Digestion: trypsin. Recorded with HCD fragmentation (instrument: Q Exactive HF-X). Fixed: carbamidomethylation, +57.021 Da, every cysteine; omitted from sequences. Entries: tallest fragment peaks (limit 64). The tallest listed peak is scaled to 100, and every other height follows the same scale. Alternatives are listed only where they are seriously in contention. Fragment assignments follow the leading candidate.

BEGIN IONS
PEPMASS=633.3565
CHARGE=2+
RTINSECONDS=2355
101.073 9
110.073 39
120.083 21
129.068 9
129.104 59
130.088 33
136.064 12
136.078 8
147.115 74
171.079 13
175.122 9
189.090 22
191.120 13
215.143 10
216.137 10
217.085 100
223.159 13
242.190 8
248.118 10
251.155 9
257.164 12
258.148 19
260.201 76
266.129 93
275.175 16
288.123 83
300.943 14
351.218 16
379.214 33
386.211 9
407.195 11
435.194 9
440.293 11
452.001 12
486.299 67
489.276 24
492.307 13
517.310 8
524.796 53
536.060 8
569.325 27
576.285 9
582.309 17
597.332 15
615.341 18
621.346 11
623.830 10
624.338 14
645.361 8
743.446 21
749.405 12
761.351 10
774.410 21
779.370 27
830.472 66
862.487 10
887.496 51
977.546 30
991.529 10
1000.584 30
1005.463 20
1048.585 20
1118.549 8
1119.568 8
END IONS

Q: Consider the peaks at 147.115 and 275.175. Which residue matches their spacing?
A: Difference 128.060, in line with glutamine (Q) (residue mass 128.059).

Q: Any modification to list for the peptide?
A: No reportable modification.

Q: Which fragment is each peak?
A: 101.073 a2, 110.073 H immonium, 129.068 b2, 129.104 y1-H2O, 130.088 y1-NH3, 147.115 y1, 248.118 b3-H2O, 257.164 y2-H2O, 258.148 y2-NH3, 266.129 b3, 275.175 y2, 351.218 a4, 379.214 b4, 386.211 y3-H2O, 517.310 y4, 569.325 y9^2+, 621.346 b6, 645.361 y5, 749.405 b7, 774.410 y6, 862.487 b8, 887.496 y7, 991.529 b9, 1000.584 y8

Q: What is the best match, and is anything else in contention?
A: {"AGHILEQLEQK": "99%"}

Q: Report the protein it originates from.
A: DNA mismatch repair protein MutS (mutS, A0A1D2LYB1, Brochothrix thermosphacta), residues 781 to 791.